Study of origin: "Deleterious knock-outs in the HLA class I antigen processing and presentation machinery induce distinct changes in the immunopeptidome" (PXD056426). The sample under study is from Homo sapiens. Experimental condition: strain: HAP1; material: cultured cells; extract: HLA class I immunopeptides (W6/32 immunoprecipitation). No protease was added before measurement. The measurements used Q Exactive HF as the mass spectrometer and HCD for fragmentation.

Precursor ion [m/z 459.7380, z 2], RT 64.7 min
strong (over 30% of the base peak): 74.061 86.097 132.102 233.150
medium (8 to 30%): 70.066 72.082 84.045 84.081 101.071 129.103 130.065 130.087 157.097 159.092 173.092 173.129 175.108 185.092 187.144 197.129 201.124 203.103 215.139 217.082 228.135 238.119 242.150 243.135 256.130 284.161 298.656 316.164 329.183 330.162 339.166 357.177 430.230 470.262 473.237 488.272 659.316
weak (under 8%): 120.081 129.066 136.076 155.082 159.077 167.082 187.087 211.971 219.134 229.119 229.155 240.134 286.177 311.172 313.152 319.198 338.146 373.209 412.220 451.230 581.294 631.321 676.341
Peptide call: KEASGWQL, probability 98%
Modified residues: none
Molecular formula: C41H63N11O13
Monoisotopic mass: 917.4607 Da
Error: +0.8 ppm
Matched intensity: 40%
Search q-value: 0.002
Protein match: SH3KBP1-binding protein 1 (SHKBP1, Q8TBC3)
Neutral mass: 917.461 Da
Order not shown by the fragments: K1-A3, S4-G5
Fragment annotation: y1 = 132.102; b3 = 329.183; b5 = 473.237; b6 = 659.316; b6++ = 330.162; y2-H2O = 242.150; y2-NH3 = 243.135; b2-H2O = 240.134; b3-H2O = 311.172; a6 = 631.321; p-NH3++ = 451.230; E-H2O immonium = 84.045; K-NH3 immonium = 84.081; L/I immonium = 86.097; Q immonium = 101.071; W immonium = 159.092